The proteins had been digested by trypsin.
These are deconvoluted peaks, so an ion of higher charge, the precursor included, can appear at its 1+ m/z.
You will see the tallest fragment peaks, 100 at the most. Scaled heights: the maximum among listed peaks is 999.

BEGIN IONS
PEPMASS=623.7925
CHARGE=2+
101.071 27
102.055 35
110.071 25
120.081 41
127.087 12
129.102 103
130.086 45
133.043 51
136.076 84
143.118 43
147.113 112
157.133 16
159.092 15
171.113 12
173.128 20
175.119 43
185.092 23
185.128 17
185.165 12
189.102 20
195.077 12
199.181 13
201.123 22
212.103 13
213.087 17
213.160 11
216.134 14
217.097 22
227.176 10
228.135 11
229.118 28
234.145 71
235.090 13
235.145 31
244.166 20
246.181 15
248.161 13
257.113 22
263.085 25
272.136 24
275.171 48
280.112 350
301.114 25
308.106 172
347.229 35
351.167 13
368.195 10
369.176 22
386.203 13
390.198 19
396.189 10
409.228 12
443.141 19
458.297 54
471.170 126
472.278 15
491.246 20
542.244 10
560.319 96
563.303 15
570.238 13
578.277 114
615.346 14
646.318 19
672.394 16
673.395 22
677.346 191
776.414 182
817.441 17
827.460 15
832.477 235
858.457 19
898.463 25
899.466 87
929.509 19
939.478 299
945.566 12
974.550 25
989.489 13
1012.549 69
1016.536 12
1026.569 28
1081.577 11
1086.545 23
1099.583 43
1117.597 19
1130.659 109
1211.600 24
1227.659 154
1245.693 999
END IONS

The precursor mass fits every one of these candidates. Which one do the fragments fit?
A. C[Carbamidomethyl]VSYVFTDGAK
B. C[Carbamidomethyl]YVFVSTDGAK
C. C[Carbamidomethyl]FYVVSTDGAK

C, namely C[Carbamidomethyl]FYVVSTDGAK. Compare the matched b and y ions: 5 for A, 8 for B and 12 for C.

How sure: 0.99
Annotated peaks:
120.081: immonium F
129.102: y1-H2O+
130.086: y1-NH3+
133.043: a1+
136.076: immonium Y
147.113: y1+
201.123: y2-NH3+
275.171: y3+
280.112: a2+
308.106: b2+
390.198: y4+
471.170: b3+
491.246: y5+
542.244: a4+
570.238: b4+
578.277: y6+
677.346: y7+
776.414: y8+
939.478: y9+
1086.545: y10+